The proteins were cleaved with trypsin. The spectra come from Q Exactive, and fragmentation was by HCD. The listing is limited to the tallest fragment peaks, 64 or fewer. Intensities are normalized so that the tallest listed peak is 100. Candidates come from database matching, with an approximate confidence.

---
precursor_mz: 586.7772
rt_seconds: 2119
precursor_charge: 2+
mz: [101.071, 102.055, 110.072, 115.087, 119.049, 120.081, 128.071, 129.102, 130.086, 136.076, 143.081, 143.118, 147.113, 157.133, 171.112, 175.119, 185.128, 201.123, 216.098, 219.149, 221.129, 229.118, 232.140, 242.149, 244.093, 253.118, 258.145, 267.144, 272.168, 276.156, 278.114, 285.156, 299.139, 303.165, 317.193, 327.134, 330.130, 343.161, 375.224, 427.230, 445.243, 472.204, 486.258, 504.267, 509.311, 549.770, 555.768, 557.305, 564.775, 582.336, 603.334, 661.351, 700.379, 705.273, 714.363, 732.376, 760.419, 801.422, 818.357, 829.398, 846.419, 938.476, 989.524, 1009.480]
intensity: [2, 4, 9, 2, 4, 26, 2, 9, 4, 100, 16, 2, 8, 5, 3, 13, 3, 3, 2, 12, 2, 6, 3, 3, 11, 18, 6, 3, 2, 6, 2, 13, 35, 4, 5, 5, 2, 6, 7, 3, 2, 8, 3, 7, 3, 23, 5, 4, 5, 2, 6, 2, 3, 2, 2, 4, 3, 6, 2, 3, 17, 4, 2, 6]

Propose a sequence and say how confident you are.
YYNEVEVEK
Posterior probability: 99%

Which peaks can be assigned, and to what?
* 136.076 = immonium Y
* 299.139 = a2
* 846.419 = y7
* 244.093 = int(NE)
* 129.102 = y1-H2O
* 147.113 = y1
* 472.204 = int(NEVE)
* 375.224 = y3
* 504.267 = y4
* 343.161 = int(NEV)
* 603.334 = y5
* 258.145 = y2-H2O
* 1009.480 = y8
* 229.118 = int(EV)
* 276.156 = y2
* 327.134 = b2
* 732.376 = y6
* 130.086 = y1-NH3
* 102.055 = immonium E
* 486.258 = y4-H2O
* 201.123 = int(EV-CO)
* 829.398 = y7-NH3
* 278.114 = int(YN)
* 714.363 = y6-H2O
* 216.098 = int(NE-CO)